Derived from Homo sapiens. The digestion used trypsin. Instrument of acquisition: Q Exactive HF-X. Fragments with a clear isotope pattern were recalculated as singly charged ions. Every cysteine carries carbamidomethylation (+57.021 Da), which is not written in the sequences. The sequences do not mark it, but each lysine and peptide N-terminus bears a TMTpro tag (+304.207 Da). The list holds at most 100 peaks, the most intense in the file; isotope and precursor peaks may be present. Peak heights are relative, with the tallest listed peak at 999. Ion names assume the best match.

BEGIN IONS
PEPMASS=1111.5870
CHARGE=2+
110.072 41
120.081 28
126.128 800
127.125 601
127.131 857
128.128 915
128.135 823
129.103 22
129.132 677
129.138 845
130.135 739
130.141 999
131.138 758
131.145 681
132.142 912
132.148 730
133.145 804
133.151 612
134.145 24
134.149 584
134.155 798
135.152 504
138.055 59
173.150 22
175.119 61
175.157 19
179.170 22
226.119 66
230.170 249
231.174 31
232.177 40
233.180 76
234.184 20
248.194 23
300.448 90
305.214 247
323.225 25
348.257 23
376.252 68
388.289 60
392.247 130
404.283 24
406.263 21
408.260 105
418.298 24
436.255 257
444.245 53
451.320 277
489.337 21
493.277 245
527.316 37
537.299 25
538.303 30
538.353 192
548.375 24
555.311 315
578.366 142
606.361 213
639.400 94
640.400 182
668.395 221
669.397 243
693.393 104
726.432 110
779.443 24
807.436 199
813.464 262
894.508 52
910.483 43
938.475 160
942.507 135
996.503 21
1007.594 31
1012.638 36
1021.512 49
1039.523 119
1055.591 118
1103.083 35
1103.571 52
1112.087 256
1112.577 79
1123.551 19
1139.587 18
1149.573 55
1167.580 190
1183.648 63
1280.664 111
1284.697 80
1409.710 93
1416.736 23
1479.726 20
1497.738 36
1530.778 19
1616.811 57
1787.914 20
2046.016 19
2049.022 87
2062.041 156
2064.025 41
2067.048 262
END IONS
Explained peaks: y1 +K (451.320), y2 +S (538.353), y3 +T (639.400), y4 +S (726.432), y5 +S (813.464), y6 +E (942.507), y7 +L (1055.591), y8 +Q (1183.648), y9 +T (1284.697), y12 +SNM (1616.811), b1 +M (436.255), b2 +G (493.277), b3 +I (606.361), b4 +S (693.393), b5 +N (807.436), b6 +M (938.475), b7 +T (1039.523), b8 +Q (1167.580), b9 +L (1280.664), b10 +E (1409.710), b7-H2O (1021.512), b8-H2O (1149.573), b11-NH3 (1479.726), a1 (408.260), a3 (578.366), a5 (779.443), a6 (910.483), a8 (1139.587), p-NH3²⁺ (1103.083), whole tag (305.214), reporter ion (126.128), reporter ion (127.125), reporter ion (127.131), reporter ion (128.128), reporter ion (128.135), reporter ion (129.132), reporter ion (129.138), reporter ion (130.135), reporter ion (130.141), reporter ion (131.138), reporter ion (131.145), reporter ion (132.142), reporter ion (132.148), reporter ion (133.145), reporter ion (133.151), reporter ion (134.145), reporter ion (134.149), reporter ion (134.155), reporter ion (135.152)
First choice: MGISNMTQLESSTSK
How sure: 99%
Elemental formula: C80[13C]14H162N20[15N]4O32S2 | Theoretical neutral mass: 2221.1579 Da | Mass error: +0.7 ppm | Bond coverage: 14 of 14 | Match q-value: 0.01 | From protein: Titin (TTN, Q8WZ42) | Residues: 34231-34245 | Neutral mass: 2221.159 Da | Cleavage: one end was not made by the enzyme